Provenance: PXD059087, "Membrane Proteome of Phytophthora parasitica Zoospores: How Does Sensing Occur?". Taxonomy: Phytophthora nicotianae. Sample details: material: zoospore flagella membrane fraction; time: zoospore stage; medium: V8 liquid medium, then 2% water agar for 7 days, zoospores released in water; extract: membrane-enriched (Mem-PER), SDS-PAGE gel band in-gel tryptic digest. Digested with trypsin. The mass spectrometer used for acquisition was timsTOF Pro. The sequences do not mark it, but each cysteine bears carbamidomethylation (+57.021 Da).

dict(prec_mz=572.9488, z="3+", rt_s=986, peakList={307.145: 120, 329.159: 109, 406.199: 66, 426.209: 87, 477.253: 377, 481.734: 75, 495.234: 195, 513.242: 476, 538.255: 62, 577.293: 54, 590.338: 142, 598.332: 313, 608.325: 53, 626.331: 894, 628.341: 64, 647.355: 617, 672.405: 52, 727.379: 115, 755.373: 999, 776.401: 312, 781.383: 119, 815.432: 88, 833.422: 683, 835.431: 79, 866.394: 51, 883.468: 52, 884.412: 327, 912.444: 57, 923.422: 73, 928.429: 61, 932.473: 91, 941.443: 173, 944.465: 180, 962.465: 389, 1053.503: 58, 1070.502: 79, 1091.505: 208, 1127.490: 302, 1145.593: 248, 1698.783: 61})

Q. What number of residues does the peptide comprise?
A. It contains 16 residues.

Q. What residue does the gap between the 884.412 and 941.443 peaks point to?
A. For a gap of 57.031, the match is glycine (G), with residue mass 57.021.

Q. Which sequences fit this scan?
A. RGDPSLEEGEGIAVCK, probability 0.99

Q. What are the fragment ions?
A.
- y2, 307.145
- y4, 477.253
- y5, 590.338
- y6, 647.355
- y7, 776.401
- y8, 833.422
- y9, 962.465
- y9^2, 481.734
- y10, 1091.505
- b3, 329.159
- b4, 426.209
- b5, 513.242
- b6, 626.331
- b7, 755.373
- b8, 884.412
- b9, 941.443
- b11, 1127.490
- y9-H2O, 944.465
- b5-H2O, 495.234
- b6-H2O, 608.325
- b8-H2O, 866.394
- b9-H2O, 923.422
- a6, 598.332
- a7, 727.379

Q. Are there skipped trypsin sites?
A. 1 missed: after R1.

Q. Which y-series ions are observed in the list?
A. y2, y4, y5, y6, y7, y8, y9 and y10.

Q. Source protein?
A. Profilin (L914_14971, W2MTL3), residues 174 to 189 (other genes whose proteins hold it: 3).

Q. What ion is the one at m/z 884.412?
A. The identity of the m/z 884.412 peak is b8: the first 8 residues (RGDPSLEE), charge 1+.